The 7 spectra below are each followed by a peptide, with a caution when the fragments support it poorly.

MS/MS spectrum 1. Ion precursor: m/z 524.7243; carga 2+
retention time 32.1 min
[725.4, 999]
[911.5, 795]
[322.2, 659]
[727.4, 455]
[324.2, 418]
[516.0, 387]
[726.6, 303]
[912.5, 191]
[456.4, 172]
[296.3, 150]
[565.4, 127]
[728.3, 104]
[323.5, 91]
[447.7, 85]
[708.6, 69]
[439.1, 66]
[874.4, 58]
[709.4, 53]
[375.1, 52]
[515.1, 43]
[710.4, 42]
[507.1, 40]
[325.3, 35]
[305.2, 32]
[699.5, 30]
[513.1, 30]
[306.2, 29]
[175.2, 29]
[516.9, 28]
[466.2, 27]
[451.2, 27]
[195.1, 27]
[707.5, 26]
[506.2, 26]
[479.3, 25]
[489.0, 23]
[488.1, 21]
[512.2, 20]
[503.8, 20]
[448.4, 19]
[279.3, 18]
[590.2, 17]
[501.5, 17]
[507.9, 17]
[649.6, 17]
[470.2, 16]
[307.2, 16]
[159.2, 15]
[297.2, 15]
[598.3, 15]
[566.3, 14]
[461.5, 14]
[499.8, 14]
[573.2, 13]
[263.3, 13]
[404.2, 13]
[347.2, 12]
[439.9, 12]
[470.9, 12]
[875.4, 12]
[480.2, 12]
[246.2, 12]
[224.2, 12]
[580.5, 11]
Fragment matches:
| m/z | ion |
|---|---|
| 175.2 | y1 +R |
| 322.2 | y2 +F |
| 451.2 | y3 +E |
| 565.4 | y4 +N |
| 725.4 | y5 +C(+57.02) |
| 911.5 | y6 +W |
| 324.2 | b2 +HW |
| 727.4 | b5 +C(+57.02)NE |
| 874.4 | b6 +F |
| 305.2 | y2-NH3 |
| 466.2 | b3-H2O |
| 296.3 | a2 |
| 456.4 | y6++ or a3 |
| 516.0 | prec-H2O++ |
| 566.3 | y4 13C |
| 726.6 | y5 13C |
| 728.3 | b5 13C |
| 875.4 | b6 13C |
| 912.5 | y6 13C |
Assignment: HWC(+57.02)NEFR (0.99)
PTMs: carbamidomethylation on C3 | Source protein: Pro-apoptotic serine protease NMA111 (NMA111, P53920) | Order not shown by the fragments: none

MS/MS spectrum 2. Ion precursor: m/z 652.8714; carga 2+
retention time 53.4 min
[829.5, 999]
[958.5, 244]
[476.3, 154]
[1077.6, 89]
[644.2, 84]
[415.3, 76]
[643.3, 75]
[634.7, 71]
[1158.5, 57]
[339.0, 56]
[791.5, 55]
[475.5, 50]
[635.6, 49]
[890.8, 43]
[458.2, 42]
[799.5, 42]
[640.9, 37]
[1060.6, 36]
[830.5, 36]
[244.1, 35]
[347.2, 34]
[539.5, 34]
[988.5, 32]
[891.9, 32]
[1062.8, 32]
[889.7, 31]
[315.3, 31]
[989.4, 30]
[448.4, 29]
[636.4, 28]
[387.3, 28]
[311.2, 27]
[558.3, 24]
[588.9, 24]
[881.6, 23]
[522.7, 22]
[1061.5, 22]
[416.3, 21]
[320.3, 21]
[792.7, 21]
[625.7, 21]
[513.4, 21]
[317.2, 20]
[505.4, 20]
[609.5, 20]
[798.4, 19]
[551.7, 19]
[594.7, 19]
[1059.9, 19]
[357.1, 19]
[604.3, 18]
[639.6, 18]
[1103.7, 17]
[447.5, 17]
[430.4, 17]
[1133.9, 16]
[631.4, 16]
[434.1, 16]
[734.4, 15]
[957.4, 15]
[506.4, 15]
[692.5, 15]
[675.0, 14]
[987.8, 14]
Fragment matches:
| m/z | ion |
|---|---|
| 347.2 | y3 +SLK |
| 829.5 | y8 |
| 415.3 | y8++ |
| 476.3 | b4 |
| 958.5 | b9 |
| 1158.5 | b11 +SL |
| 458.2 | b4-H2O |
| 558.3 | b5-NH3 |
| 448.4 | a4 |
| 830.5 | y8 13C |
Assignment: TSMRVKPSASLK (0.70)

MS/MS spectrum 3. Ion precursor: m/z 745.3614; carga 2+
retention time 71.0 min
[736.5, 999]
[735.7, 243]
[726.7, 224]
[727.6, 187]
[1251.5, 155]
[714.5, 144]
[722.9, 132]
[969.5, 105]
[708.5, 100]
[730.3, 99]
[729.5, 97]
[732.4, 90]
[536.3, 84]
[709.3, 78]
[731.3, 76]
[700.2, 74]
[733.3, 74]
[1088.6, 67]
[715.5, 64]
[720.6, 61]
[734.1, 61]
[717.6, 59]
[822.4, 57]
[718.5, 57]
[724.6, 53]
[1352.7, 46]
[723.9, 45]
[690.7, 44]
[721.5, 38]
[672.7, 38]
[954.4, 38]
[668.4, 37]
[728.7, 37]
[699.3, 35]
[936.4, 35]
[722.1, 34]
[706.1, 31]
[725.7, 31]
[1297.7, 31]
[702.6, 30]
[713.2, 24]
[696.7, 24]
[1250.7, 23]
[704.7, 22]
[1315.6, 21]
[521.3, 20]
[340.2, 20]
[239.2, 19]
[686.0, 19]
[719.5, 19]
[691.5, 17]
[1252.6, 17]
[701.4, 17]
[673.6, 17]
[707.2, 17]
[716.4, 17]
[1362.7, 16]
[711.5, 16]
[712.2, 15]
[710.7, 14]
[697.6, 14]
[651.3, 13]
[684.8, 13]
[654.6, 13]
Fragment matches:
| m/z | ion |
|---|---|
| 1088.6 | y10 |
| 1251.5 | y11 +Y |
| 1352.7 | y12 +T |
| 729.5 | b7 |
| 1315.6 | b12 |
| 1297.7 | b12-H2O |
| 736.5 | prec-H2O++ |
| 1252.6 | y11 13C |
Assignment: HTYGGNVVTDRDR (0.90)
PTMs: none | Source protein: Serine/threonine-protein kinase KIN4 (KIN4, Q01919) | Order not shown by the fragments: G4-V7, V8-D12

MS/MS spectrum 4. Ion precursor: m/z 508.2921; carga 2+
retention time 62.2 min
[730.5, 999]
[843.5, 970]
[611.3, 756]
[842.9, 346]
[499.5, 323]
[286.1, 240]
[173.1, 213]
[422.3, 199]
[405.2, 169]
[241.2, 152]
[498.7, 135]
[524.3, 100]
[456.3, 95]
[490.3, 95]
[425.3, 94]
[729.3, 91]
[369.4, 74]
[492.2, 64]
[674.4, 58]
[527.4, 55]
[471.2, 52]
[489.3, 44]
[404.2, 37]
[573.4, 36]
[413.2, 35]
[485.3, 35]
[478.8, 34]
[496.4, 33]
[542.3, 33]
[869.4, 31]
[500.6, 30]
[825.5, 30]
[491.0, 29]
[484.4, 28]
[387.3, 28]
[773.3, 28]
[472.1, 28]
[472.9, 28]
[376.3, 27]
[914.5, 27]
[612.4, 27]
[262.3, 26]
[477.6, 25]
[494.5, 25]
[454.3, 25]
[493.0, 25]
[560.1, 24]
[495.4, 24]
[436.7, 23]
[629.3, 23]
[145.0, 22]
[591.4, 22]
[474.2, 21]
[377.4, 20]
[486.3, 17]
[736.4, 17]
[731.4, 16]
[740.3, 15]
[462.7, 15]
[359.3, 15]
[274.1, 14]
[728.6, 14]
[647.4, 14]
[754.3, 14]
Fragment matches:
| m/z | ion |
|---|---|
| 262.3 | y2 +DK |
| 489.3 | y4 +VK |
| 674.4 | y6 +NA |
| 456.3 | b4 |
| 527.4 | b5 +A |
| 869.4 | b8 +VKD |
| 542.3 | y5-H2O |
| 736.4 | b7-H2O |
| 499.5 | prec-H2O++ |
Assignment: DILNAVKDK (0.90)
PTMs: none | Source protein: Long-chain-fatty-acid--CoA ligase 1 (FAA1, P30624) | Order not shown by the fragments: D1-L3, V6-K7

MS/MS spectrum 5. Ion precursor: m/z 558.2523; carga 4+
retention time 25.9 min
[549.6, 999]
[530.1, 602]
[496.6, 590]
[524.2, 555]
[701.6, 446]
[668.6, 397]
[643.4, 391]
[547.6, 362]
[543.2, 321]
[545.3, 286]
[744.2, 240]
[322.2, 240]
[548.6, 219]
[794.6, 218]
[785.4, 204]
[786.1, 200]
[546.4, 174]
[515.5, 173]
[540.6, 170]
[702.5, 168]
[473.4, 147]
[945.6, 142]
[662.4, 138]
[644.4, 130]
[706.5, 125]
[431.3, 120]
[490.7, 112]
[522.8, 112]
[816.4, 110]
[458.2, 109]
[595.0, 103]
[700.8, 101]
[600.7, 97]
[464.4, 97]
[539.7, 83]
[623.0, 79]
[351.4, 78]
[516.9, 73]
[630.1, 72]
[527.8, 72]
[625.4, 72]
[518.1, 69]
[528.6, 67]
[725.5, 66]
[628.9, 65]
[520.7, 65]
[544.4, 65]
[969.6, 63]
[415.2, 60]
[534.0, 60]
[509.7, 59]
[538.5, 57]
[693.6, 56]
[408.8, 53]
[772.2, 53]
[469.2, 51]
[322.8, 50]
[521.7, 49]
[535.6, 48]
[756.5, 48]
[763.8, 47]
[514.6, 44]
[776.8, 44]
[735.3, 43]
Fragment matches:
| m/z | ion |
|---|---|
| 431.3 | y4 |
| 643.4 | y6 +PD |
| 322.2 | y6++ |
| 693.6 | y12++ |
| 668.6 | y16+++ |
| 706.5 | y17+++ +N |
| 628.9 | b9++ |
| 458.2 | b10+++ +D |
| 496.6 | b11+++ +D |
| 794.6 | b12++ +T |
| 530.1 | b12+++ |
| 600.7 | b14+++ +PD |
| 785.4 | b12-H2O++ |
| 744.2 | b11++ or y7 |
| 644.4 | y6 13C |
Assignment: INHWMYHHHDDTPDGINK (0.99)
PTMs: none | Source protein: 3',5'-cyclic-nucleotide phosphodiesterase 2 (PDE2, P06776) | Order not shown by the fragments: H3-Y6, P13-D14, G15-K18

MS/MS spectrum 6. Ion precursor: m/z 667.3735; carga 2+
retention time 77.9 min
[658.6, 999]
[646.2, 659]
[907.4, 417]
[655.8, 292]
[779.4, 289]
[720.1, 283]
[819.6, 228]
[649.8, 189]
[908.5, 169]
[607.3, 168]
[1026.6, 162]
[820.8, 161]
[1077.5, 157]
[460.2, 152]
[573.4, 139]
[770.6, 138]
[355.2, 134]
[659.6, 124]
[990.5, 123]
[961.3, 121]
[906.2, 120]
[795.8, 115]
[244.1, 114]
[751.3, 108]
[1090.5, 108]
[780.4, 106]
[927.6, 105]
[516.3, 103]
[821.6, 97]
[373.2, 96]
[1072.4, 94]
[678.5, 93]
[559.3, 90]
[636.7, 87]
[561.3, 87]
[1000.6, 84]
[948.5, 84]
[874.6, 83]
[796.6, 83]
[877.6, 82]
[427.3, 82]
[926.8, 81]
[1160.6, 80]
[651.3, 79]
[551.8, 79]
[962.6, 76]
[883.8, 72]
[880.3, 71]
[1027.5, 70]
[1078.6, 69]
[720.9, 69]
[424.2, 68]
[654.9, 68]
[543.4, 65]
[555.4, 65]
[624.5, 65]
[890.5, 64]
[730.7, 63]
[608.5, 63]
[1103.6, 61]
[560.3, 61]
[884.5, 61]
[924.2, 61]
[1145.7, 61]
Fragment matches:
| m/z | ion |
|---|---|
| 559.3 | y5 |
| 646.2 | y6 +S |
| 890.5 | b8 |
| 1072.4 | y10-NH3 |
| 355.2 | y3-H2O or b3-H2O |
| 373.2 | y3 or b3 |
| 961.3 | y9 or b9 |
| 658.6 | prec-H2O++ |
Assignment: MIKVDTSDALLK (0.90)
PTMs: none | Source protein: Putative uncharacterized protein YNL120C (YNL120C, P53922) | Order not shown by the fragments: M1-T6, A9-K12

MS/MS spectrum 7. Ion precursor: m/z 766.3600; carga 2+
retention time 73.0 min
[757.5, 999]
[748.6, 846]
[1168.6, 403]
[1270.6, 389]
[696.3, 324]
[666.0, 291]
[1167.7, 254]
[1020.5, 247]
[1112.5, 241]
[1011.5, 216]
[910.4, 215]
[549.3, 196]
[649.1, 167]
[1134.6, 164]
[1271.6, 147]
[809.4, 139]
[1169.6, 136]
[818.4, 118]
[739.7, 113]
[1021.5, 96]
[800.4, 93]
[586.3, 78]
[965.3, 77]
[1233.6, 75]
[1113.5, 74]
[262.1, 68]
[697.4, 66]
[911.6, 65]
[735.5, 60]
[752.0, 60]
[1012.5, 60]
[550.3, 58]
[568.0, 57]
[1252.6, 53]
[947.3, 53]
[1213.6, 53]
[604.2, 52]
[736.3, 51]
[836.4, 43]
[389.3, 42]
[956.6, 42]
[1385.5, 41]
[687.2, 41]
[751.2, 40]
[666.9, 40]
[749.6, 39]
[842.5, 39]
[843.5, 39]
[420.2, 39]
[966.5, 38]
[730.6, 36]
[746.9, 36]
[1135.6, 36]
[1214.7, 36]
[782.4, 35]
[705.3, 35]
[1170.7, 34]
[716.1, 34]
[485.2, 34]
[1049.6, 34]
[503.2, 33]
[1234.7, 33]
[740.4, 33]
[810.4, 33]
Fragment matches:
| m/z | ion |
|---|---|
| 389.3 | y3 +LEK |
| 549.3 | y4 +C(+57.02) |
| 696.3 | y5 +F |
| 809.4 | y6 +L |
| 910.4 | y7 +T |
| 1011.5 | y8 +T |
| 1112.5 | y9 +T |
| 1213.6 | y10 +T |
| 1270.6 | y11 +G |
| 262.1 | b2 +TC(+57.02) |
| 420.2 | b4 +GT |
| 836.4 | b8 |
| 1385.5 | b12 |
| 1252.6 | y11-H2O |
| 503.2 | b5-H2O |
| 604.2 | b6-H2O |
| 705.3 | b7-H2O |
| 818.4 | b8-H2O |
| 965.3 | b9-H2O |
| 757.5 | prec-H2O++ |
| 550.3 | y4 13C |
| 697.4 | y5 13C |
| 810.4 | y6 13C |
| 911.6 | y7 13C |
| 966.5 | b9-H2O 13C |
| 1012.5 | y8 13C |
| 1113.5 | y9 13C |
| 1214.7 | y10 13C |
| 1271.6 | y11 13C |
Assignment: TC(+57.02)GTTTTLFC(+57.02)LEK (0.99)
PTMs: carbamidomethylation on C2 and carbamidomethylation on C10 | Source protein: S-adenosylmethionine decarboxylase proenzyme (SPE2, P21182) | Order not shown by the fragments: T1-C2, L11-E12

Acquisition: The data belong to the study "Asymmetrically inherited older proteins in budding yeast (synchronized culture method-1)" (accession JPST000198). Species of origin: Saccharomyces cerevisiae. The enzyme used for digestion was trypsin. Tandem mass spectra were obtained on LTQ Orbitrap. Fragments were measured at unit resolution, so match them within 0.5 m/z.